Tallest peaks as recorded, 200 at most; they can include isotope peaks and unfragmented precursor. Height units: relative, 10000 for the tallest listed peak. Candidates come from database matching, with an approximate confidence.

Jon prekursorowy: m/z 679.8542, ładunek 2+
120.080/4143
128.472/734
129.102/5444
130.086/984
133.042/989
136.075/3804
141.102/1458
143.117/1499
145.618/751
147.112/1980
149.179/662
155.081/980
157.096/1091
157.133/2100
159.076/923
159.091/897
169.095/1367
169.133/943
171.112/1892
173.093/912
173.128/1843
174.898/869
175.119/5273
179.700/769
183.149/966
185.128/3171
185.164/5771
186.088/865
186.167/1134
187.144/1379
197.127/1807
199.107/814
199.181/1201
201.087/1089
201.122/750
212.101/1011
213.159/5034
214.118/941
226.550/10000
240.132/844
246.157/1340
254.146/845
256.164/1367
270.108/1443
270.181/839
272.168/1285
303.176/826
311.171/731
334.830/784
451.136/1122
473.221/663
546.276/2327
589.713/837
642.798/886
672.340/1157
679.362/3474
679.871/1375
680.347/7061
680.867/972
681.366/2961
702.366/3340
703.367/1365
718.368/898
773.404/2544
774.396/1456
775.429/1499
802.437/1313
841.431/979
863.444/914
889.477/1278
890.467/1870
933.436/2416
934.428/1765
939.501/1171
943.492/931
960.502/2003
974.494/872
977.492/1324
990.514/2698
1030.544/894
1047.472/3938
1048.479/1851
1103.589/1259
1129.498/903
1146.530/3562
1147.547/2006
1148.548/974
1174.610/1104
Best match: IVVNC(+57.02)AGVGWAGR
P(correct): 99%
PTMs: carbamidomethylation on C5 | Calculated monoisotopic mass: 1357.6925 Da | Matched intensity: 27% | Bond coverage: 8 of 12 | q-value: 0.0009 | Measured neutral mass: 1357.694 Da
Identified fragments: 133.042 [imm C(cam)], 159.091 [imm W], 175.119 [y1], 185.164 [a2], 186.167 [a2 M+1], 213.159 [b2], 214.118 [internal GVG], 303.176 [y3], 546.276 [y5], 702.366 [y7], 703.367 [y7 M+1], 773.404 [y8], 933.436 [y9], 1047.472 [y10], 1048.479 [y10 M+1], 1146.530 [y11]

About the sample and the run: Proteins recovered from the wall material of a royal tomb were analysed by metaproteomics, without prior assumptions, to identify proteins and their taxonomic origins and so reconstruct the materials used in consecration rituals. One wall sample was prepared with short or long SDS-PAGE migration, with or without cysteine-modifying reagents. Sample details: material: tomb wall material. Cleaved with trypsin. Mass spectrometer Orbitrap Exploris 480, fragmentation HCD.